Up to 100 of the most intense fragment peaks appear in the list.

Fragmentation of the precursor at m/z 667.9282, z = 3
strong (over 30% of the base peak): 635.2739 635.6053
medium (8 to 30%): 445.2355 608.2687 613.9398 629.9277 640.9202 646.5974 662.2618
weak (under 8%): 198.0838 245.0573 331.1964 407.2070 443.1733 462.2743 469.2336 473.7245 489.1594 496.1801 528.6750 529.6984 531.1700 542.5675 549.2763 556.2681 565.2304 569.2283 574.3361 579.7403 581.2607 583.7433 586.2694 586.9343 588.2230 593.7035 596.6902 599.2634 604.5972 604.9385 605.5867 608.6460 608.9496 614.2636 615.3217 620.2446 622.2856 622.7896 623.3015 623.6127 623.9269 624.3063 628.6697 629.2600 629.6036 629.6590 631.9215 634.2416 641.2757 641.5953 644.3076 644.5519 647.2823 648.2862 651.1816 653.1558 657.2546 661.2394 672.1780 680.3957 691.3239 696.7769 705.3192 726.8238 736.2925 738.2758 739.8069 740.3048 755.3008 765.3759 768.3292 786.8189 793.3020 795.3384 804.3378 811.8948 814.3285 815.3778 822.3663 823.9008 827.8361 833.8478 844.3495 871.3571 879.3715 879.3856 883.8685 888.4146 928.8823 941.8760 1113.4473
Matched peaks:
y3 +PSK 331.20
y4 +N 445.24
y8 2+ 473.72
y12 2+ 739.81
b5 661.24
b8 2+ +IS[+79.9663]D 528.68
y7-H2O 2+ 407.21
y11-H3PO4 2+ 622.29
y13-H2O 2+ 804.34
b2-NH3 245.06
precursor-H3PO4 3+ 635.27
precursor-CH4SO 3+ 646.60
precursor-NH3 3+ 662.26
y11-H3PO4 2+ isotope 622.79
precursor-H3PO4 3+ isotope 635.61
y12 2+ isotope 740.30
Possible identities: {"M[+15.9949]NDFHIS[+79.9663]DDEEKNPSK": 0.90}
Chemical formula: C79H121N22O35PS
Monoisotopic mass: 2000.7823 Da
Matched intensity: 40%
Bond coverage: 5 of 15
Protein match: Microtubule-associated protein 9 (MAP9, Q49MG5)
Location: 73-88
Neutral mass: 2000.763 Da
Order not shown by the fragments: M1-F4, I6-D8, D9-K12, P14-K16

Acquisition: Origin (species): Homo sapiens. Cleaved with trypsin. Measured on autoflex.